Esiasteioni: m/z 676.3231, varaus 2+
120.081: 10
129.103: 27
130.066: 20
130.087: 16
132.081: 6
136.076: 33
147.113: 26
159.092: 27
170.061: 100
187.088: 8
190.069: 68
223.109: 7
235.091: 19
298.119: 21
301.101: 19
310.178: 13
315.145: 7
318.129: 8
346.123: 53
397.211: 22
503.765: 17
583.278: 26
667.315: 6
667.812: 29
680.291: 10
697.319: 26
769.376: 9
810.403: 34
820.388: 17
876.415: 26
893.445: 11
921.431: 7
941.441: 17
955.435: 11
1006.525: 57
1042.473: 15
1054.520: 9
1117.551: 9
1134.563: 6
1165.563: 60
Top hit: WQ(-17.03)IMINGESYK, probability 70%; something else, probability 30%
Neutral mass: 1350.632 Da
Assigned peaks:
147.11,y(1)
310.18,y(2)
397.21,y(3)
583.28,y(5)
697.32,y(6)
810.40,y(7)
941.44,y(8)
1054.52,y(9)
1165.56,y(10)
298.12,b(2)
769.38,b(6)
955.44,b(8)
1042.47,b(9)
129.10,y(1)-H2O
130.09,y(1)-NH3
680.29,y(6)-NH3
667.32,parent-H2O++
667.81,parent-NH3++
136.08,Imm-Y
159.09,Imm-W

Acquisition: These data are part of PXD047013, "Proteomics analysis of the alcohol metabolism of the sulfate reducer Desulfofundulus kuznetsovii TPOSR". Derived from Desulfofundulus sp. TPOSR. Conditions of this sample: strain: TPOSR (DSM 110707); genome: GCF_011393055.1; material: cells; treatment: lactate (20 mM) as electron donor; time: mid-exponential phase. Proteins were digested with trypsin. Fragmentation by HCD; spectra measured on Orbitrap Exploris 480.